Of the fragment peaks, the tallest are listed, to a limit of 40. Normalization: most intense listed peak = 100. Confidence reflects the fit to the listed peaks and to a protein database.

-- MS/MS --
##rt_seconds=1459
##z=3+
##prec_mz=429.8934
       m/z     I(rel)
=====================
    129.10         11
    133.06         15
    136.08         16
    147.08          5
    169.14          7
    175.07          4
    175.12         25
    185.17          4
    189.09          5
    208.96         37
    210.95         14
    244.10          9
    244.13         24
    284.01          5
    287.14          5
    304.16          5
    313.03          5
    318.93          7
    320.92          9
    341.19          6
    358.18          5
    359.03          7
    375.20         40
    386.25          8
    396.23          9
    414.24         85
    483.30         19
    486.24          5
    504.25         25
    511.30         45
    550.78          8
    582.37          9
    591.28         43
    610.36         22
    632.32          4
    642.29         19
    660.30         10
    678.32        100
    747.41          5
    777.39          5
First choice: KDGIPVSSEAER (confidence 0.99)
Elemental formula: C53H90N16O21
Explained intensity: 72%
Taxon: Homo sapiens
Fragment assignments: {"678.32": "y6+", "414.24": "b4+", "511.30": "b5+", "591.28": "y5+", "375.20": "y3+", "504.25": "y4+", "175.12": "y1+", "244.13": "b2+", "610.36": "b6+", "483.30": "a5+", "660.30": "y6-H2O+", "582.37": "a6+", "396.23": "b4-H2O+", "386.25": "a4+", "486.24": "y4-H2O+", "304.16": "y2+", "777.39": "y7+", "287.14": "y2-NH3+", "147.08": "int(SS-CO)", "358.18": "y3-NH3+", "175.07": "int(SS)"}

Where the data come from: The sample was prepared from Homo sapiens. These are HCD spectra.